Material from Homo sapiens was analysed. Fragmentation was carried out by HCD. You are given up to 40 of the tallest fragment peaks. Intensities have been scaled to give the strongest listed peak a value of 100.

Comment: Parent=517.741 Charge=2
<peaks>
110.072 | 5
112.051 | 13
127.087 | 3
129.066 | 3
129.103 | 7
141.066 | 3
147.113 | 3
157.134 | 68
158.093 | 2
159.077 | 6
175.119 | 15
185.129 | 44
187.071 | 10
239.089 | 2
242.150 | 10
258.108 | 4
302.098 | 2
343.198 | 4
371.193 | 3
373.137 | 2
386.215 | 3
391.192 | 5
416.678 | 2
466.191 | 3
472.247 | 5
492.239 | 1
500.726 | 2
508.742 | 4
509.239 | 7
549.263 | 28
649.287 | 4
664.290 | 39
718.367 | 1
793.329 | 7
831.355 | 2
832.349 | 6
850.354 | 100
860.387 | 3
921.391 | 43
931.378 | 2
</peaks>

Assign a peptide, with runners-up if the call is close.
* LAGEDGTSER [confident, 99%]

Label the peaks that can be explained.
int AG	129.066
int GT-H2O	141.066
a2	157.134
y1-NH3	158.093
int GT	159.077
y1	175.119
b2	185.129
int GE	187.071
b3	242.150
int AGE	258.108
int GED	302.098
a4	343.198
b4	371.193
int AGED	373.137
y3	391.192
y8-H2O 2+	416.678
y4	492.239
y5	549.263
y6	664.290
y7	793.329
y8-H2O	832.349
y8	850.354
y9	921.391

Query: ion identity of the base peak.
Peak at m/z 850.354, assigned y8: the last 8 residues (GEDGTSER), charge 1+.

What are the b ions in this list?
b2, b3 and b4.

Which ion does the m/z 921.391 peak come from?
The annotation at m/z 921.391 is y9, which stands for the last 9 residues (AGEDGTSER), charge 1+.